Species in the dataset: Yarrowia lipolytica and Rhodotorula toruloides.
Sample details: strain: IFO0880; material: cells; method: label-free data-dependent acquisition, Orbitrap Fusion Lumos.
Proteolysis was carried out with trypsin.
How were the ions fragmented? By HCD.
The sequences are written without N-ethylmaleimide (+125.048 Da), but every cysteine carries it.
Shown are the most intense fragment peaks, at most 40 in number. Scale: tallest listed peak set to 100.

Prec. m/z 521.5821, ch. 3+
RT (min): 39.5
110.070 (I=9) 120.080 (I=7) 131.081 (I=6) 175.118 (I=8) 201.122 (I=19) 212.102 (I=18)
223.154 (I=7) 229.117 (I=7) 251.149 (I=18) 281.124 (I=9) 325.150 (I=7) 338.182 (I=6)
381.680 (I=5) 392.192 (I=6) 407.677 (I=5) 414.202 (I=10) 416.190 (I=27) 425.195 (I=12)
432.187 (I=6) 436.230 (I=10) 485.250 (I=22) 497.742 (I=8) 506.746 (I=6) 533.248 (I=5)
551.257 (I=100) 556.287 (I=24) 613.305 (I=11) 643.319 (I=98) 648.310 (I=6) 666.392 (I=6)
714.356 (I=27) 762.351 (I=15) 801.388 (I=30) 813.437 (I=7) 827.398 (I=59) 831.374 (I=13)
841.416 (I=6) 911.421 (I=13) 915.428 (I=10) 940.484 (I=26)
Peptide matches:
- HLNADPNSASAFYR (very high, 99%)
Mods: none; Chemical formula: C68H99N21O22; Calculated monoisotopic mass: 1561.7274 Da; Precursor error: -1.8 ppm; Matched intensity: 72%; Observed mass: 1561.724 Da; Termini: one end was not made by the enzyme; Residues the ladder does not order: H1-L2, N3-A4
Assigned peaks:
175.118 y1 +R
338.182 y2 +Y
485.250 y3 +F
556.287 y4 +A
643.319 y5 +S
714.356 y6 +A
801.388 y7 +S
915.428 y8 +N
506.746 y9(2+) +P
251.149 b2 +HL
436.230 b4 +NA
551.257 b5 +D
648.310 b6 +P
762.351 b7 +N
381.680 b7(2+)
425.195 b8(2+) +S
392.192 y7-H2O(2+)
497.742 y9-H2O(2+)
533.248 b5-H2O
831.374 b8-H2O
416.190 b8-H2O(2+)
223.154 a2
212.102 internal PN
110.070 immonium H
120.080 immonium F